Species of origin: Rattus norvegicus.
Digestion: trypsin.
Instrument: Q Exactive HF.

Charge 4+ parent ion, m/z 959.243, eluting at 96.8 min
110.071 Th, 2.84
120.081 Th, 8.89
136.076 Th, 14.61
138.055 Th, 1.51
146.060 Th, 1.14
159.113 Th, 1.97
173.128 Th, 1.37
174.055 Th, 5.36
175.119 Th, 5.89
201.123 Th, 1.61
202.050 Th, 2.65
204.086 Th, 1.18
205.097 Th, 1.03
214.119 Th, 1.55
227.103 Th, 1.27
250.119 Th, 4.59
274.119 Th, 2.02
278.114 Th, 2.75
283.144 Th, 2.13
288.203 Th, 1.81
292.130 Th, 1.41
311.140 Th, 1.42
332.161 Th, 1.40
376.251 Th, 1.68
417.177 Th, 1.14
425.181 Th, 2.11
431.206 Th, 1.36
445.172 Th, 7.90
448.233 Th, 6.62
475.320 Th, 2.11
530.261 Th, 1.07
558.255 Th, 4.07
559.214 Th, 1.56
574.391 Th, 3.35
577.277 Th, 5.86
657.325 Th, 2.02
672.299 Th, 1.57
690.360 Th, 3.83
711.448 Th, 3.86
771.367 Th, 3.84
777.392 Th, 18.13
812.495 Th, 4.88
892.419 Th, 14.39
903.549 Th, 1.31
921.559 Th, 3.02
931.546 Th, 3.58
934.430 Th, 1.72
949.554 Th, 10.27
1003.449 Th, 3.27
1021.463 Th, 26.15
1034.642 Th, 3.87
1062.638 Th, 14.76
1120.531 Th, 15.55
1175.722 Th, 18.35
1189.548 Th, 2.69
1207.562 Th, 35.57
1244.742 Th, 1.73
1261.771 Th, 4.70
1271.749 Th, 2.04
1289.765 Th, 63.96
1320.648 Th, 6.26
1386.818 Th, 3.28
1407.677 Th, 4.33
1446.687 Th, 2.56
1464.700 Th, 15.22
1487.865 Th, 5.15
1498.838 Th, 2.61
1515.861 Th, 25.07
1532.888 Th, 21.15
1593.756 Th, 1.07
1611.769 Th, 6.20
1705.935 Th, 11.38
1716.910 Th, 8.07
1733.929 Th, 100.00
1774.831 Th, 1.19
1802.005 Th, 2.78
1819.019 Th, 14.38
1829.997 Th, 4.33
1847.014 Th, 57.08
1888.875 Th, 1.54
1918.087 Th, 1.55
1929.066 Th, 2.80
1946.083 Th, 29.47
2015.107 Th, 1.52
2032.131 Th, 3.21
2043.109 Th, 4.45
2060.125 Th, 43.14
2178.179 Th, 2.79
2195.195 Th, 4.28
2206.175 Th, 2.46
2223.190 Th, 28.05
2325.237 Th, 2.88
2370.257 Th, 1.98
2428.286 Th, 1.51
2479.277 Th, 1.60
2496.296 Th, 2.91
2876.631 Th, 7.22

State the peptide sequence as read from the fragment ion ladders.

The precursor is at m/z 959.243, its charge is 4+, and its neutral mass is 3832.943 Da.

y series from the C-terminal end, starting value H2O + H+ (19.018):
y1 175.119: +156.101 = R
y2 288.203: +113.084 = L/I
y3 448.233: +160.030 = C(+57.02)
y4 577.277: +129.044 = E
y5 690.360: +113.083 = L/I
y6 777.392: +87.032 = S
y7 892.419: +115.027 = D
y8 1021.463: +129.044 = E
y9 1120.531: +99.068 = V
y10 1207.562: +87.031 = S
y11 1320.648: +113.086 = L/I
y12 1407.677: +87.029 = S
y13 1464.700: +57.023 = G
y14 1611.769: +147.069 = F
y15 1774.831: +163.062 = Y
y16 1888.875: +114.044 = N
The gap from the last y ion to the whole peptide (MH+) is 1945.08, which corresponds to an unassigned stretch

b series, read from the N-terminus, beginning at a proton (1.007):
b1 376.251: +375.244 = A with the terminal +304.21
b2 475.320: +99.069 = V
b3 574.391: +99.071 = V
b4 711.448: +137.057 = H
b5 812.495: +101.047 = T
b6 949.554: +137.059 = H
b7 1062.638: +113.084 = L/I
b8 1175.722: +113.084 = L/I
b9 1289.765: +114.043 = N
b10 1386.818: +97.053 = P
b11 1515.861: +129.043 = E
b? 1733.929: +218.068 = a gap that could be A + M(+15.99), or M + S
b? 1847.014: +113.085 = L/I
b? 1946.083: +99.069 = V
b? 2060.125: +114.042 = N
b? 2223.190: +163.065 = Y
b? 2370.257: +147.067 = F

The steps fix (tmtpro)-AVVHTHLLNPE{218.068}LVNYFGSLSVEDSLEC(cam)LR, where a mass stands for residues that they leave open. L = Leu or Ile.

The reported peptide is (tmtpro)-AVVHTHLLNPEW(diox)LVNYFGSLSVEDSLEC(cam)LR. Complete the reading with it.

- W(diox): calculated 218.069, observed 218.068
The peptide's calculated mass is 3832.942 Da.

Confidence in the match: strong
Peak labels: y1 = 175.119, y2 = 288.203, y3 = 448.233, y4 = 577.277, y5 = 690.360, y6 = 777.392, y7 = 892.419, y8 = 1021.463, y9 = 1120.531, y10 = 1207.562, y11 = 1320.648, y12 = 1407.677, y13 = 1464.700, y14 = 1611.769, y15 = 1774.831, y16 = 1888.875, b1 = 376.251, b2 = 475.320, b3 = 574.391, b4 = 711.448, b5 = 812.495, b6 = 949.554, b7 = 1062.638, b8 = 1175.722, b9 = 1289.765, b10 = 1386.818, b11 = 1515.861, b12 = 1733.929, b13 = 1847.014, b14 = 1946.083, b15 = 2060.125, b16 = 2223.190, b17 = 2370.257, y3-17 = 431.206, y8-18 = 1003.449, y10-18 = 1189.548, y13-18 = 1446.687, y14-18 = 1593.756, b6-18 = 931.546, b9-18 = 1271.749, b11-17 = 1498.838, b12-17 = 1716.910, b13-17 = 1829.997, b14-17 = 1929.066, b15-17 = 2043.109, b16-17 = 2206.175, b19-18 = 2496.296, a6 = 921.559, a7 = 1034.642, a9 = 1261.771, a11 = 1487.865, a12 = 1705.935, a13 = 1819.019, a14 = 1918.087, a15 = 2032.131, a16 = 2195.195, int SL-28 = 173.128, int SL = 201.123, int FG = 205.097, int VN = 214.119, int PE = 227.103, int NY-28 = 250.119, int FGS-18 = 274.119, int NY = 278.114, int YF-28 = 283.144, int FGS = 292.130, int YF = 311.140, int W(diox)L = 332.161, int NYF = 425.181, int PEW(diox) = 445.172, int PEW(diox)L = 558.255, int NPEW(diox) = 559.214, int PEW(diox)LV = 657.325, int PEW(diox)LVN = 771.367, immonium H = 110.071, immonium F = 120.081, immonium Y = 136.076